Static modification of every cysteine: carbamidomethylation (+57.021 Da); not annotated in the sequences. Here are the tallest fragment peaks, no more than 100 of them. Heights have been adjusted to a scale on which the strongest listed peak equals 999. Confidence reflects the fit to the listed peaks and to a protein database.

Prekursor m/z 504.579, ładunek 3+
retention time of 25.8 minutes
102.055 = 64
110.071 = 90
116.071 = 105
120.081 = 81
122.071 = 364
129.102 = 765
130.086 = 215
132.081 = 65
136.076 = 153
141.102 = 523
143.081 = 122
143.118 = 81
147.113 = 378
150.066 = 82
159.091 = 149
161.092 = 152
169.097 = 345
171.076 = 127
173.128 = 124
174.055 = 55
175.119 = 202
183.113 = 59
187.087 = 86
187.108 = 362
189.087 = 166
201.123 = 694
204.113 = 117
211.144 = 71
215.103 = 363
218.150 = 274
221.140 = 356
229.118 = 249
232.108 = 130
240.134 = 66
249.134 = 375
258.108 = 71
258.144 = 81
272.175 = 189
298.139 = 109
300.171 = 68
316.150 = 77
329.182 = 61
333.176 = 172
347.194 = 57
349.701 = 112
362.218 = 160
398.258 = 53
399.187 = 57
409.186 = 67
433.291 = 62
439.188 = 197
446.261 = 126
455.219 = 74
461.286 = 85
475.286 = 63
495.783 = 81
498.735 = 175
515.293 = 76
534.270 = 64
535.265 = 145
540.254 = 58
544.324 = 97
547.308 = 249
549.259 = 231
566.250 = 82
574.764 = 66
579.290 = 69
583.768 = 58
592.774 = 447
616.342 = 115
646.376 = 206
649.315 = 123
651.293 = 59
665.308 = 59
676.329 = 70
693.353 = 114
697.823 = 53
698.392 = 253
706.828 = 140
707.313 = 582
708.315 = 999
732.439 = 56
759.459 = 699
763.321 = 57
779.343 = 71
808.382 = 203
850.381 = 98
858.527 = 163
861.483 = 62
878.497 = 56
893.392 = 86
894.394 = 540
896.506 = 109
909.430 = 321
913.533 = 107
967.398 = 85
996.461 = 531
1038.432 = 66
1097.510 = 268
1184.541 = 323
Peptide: VDLSTSTDW[Dioxidation]KEAK
Estimated probability: 90%
Mods: dioxidation on W9 | Elemental formula: C64H102N16O26 | Calculated monoisotopic mass: 1510.7151 Da | Intensity explained: 38% | Protein match: ADP-ribose glycohydrolase MACROD1 (MACROD1, Q9BQ69) | Position in protein: 87-99 | Organism: Homo sapiens | Residues whose order the peaks leave open: none
Peak identities: y1 = 147.11 | y2 = 218.15 | y3 = 347.19 | y4 = 475.29 | y5 = 693.35 | y6 = 808.38 | y7 = 909.43 | y7^2 = 455.22 | y8 = 996.46 | y8^2 = 498.74 | y9 = 1097.51 | y9^2 = 549.26 | y10 = 1184.54 | y10^2 = 592.77 | y11^2 = 649.32 | y12^2 = 706.83 | b2 = 215.10 | y1-18 = 129.10 | y1-17 = 130.09 | y2-17 = 201.12 | y3-18 = 329.18 | y5-17 = 676.33 | y9-18^2 = 540.25 | y10-18^2 = 583.77 | y12-18^2 = 697.82 | b10-17^2 = 574.76 | a2 = 187.11 | internal DLS-18 = 298.14 | internal DLS = 316.15 | imm E = 102.06 | imm W = 159.09

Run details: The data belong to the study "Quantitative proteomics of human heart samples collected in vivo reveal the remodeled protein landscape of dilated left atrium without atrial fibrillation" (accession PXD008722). The sample was obtained from Homo sapiens. The sample: material: right atrium biopsy; clinical group: mitral valve regurgitation; fraction: 2. The protease here was trypsin. The instrument was Q Exactive, and the fragmentation method was HCD.